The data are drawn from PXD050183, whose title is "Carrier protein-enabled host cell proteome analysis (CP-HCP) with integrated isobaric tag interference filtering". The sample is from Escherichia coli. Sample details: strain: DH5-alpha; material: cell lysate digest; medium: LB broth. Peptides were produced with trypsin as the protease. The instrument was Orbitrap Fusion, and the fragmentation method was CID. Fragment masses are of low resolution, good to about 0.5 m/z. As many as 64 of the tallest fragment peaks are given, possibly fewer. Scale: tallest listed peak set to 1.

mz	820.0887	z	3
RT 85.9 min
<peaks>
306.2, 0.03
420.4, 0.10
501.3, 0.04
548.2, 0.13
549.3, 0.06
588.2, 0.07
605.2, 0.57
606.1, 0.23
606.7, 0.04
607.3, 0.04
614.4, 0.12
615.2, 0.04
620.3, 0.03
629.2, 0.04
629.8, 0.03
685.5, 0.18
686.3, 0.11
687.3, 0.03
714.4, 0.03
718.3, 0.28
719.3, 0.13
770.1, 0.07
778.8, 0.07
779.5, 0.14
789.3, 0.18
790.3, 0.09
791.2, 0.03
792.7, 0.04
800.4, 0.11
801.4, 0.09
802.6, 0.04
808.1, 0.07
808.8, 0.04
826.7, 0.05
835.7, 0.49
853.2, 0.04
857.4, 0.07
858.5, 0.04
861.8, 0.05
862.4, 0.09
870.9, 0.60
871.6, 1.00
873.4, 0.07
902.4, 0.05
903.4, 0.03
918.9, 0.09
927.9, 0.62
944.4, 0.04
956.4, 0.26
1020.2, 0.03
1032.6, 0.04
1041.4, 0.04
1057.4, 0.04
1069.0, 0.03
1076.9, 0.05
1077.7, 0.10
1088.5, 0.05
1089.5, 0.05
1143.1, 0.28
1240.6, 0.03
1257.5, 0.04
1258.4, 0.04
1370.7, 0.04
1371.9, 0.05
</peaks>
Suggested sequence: [TMT6plex]-GDVLADGPSTDLGELALGQNMR (secure, 99%)
PTMs: a TMT 6/10/11-plex tag on the N-terminus
Cleavages seen: 16 of 21
From protein: DNA-directed RNA polymerase subunit beta (rpoB, P0A8V4)
Location: 780-801
Ion assignments:
m/z 927.9: b17 2+
m/z 870.9: b16 2+
m/z 605.2: y5
m/z 835.7: b15 2+
m/z 718.3: y6
m/z 956.4: b18 2+
m/z 606.1: y5 isotope
m/z 685.5: b5
m/z 789.3: y7
m/z 719.3: y6 isotope
m/z 548.2: y4
m/z 614.4: b4
m/z 800.4: b6
m/z 420.4: y3
m/z 790.3: y7 isotope
m/z 862.4: b16-H2O 2+ or b16-NH3 2+
m/z 857.4: b7
m/z 588.2: y5-NH3
m/z 549.3: y4 isotope
m/z 1088.5: y10
m/z 902.4: y8
m/z 1257.5: b11
m/z 858.5: b7 isotope
m/z 1370.7: b12
m/z 1258.4: b11 isotope
m/z 1041.4: b9
m/z 501.3: b3
m/z 615.2: b4 isotope
m/z 903.4: y8 isotope
m/z 714.4: b13 2+
m/z 306.2: y2
m/z 620.3: b11-H2O 2+